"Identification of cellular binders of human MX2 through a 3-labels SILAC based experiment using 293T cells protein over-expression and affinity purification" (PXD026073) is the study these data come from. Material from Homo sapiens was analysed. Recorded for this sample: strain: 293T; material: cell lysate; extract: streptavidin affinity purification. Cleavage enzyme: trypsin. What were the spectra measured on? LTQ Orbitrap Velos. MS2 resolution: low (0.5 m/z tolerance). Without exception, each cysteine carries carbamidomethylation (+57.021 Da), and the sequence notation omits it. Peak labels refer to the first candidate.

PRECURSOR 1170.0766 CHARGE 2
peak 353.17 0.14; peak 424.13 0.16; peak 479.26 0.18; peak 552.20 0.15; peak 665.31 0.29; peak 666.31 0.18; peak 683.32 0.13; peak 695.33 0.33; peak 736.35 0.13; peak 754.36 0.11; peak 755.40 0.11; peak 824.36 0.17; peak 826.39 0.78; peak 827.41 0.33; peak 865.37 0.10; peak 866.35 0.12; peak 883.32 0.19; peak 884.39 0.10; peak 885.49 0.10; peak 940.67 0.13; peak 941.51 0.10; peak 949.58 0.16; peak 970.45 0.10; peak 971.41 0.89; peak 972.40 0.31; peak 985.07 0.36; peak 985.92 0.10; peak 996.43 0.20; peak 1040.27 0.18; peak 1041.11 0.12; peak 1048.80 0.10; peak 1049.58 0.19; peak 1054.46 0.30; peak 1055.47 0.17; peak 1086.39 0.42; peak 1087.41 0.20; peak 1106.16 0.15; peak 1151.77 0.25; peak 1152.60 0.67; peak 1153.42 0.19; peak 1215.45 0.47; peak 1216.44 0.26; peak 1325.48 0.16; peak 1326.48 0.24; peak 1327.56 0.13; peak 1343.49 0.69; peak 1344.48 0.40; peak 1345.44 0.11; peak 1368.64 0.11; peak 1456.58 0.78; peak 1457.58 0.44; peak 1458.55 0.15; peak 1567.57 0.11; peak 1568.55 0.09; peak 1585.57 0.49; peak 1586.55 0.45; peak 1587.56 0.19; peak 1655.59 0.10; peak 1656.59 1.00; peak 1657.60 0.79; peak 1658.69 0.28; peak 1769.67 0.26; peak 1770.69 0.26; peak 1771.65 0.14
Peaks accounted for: y4 at 479.26, y6 +SE at 695.33, y7 +E at 824.36, y8 +F at 971.41, y9 +D at 1086.39, y10 +E at 1215.45, y11 +Q at 1343.49, y12 +L at 1456.58, y13 +E at 1585.57, y14 +A at 1656.59, y15 +I at 1769.67, y15++ at 885.49, y16++ +Q at 949.58, y17++ +A at 985.07, b6 at 683.32, b7 +A at 754.36, b8 +E at 883.32, b9 +L at 996.43, b12 +QED at 1368.64, y11-H2O at 1325.48, y11-NH3 at 1326.48, y13-H2O at 1567.57, b3-H2O at 353.17, b4-H2O at 424.13, b5-H2O at 552.20, b6-H2O at 665.31, b7-H2O at 736.35, b8-H2O at 865.37, b8-NH3 at 866.35, b8 iso1 at 884.39, y8 iso1 at 972.40, y9 iso1 at 1087.41, y10 iso1 at 1216.44, y11-NH3 iso1 at 1327.56, y11 iso1 at 1344.48, y12 iso1 at 1457.58, y13-H2O iso1 at 1568.55, y13 iso1 at 1586.55, y14 iso1 at 1657.60, y15 iso1 at 1770.69
Assignment: ELQAQIAELQEDFESEK[+8.0142]ASR[+10.0083] (prob. 0.99)
Molecular formula: C86[13C]12H157N21[15N]6O38
Cleavages seen: 13 of 19
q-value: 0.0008
Precursor neutral mass: 2338.139 Da
Order taken from the database: E1-Q3, S15-E16, K17-R20